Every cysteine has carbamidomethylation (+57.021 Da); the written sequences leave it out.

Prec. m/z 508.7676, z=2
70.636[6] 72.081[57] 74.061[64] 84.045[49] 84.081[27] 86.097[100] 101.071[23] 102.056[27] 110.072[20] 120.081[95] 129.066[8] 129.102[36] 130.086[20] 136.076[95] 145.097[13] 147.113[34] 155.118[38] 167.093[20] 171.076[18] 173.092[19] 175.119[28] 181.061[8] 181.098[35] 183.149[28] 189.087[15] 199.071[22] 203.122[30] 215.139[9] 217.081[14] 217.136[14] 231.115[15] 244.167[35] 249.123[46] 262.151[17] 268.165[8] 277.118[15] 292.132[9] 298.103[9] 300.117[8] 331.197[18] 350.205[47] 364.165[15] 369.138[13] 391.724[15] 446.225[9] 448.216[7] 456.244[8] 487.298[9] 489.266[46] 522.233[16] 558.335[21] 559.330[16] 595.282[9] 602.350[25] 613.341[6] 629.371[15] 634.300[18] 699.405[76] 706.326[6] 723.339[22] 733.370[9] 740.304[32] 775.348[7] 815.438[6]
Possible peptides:
#1 ESTPLSASPK (confidence 99%)
Molecular formula: C43H73N11O17; Monoisotopic mass: 1015.5186 Da; Bonds covered: 7 of 9
Peaks accounted for: T immonium 74.061 | E-H2O immonium 84.045 | K-NH3 immonium 84.081 | L/I immonium 86.097 | a1 102.056 | y1-H2O 129.102 | y1-NH3 130.086 | y1 147.113 | a2 189.087 | b2-H2O 199.071 | b2 217.081 | y2 244.167 | b3-H2O 300.117 | y3 331.197 | y7^2 350.205 | y8-H2O^2 391.724 | internal-PLSAS 456.244 | y5 489.266 | y6 602.350 | y7 699.405
Further peaks fit a co-eluting peptide: EADAAAAIQR/2 at m/z 508.26, with y1 175.119 | y4 487.298 | y5 558.335 | y6 629.371 | y8 815.438

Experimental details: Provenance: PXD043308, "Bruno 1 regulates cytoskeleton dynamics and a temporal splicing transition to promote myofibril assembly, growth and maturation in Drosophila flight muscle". The specimen is from Drosophila melanogaster. Conditions of this sample: material: flight muscle. Proteins were digested with trypsin. Precursors were fragmented using HCD; instrument: Q Exactive HF.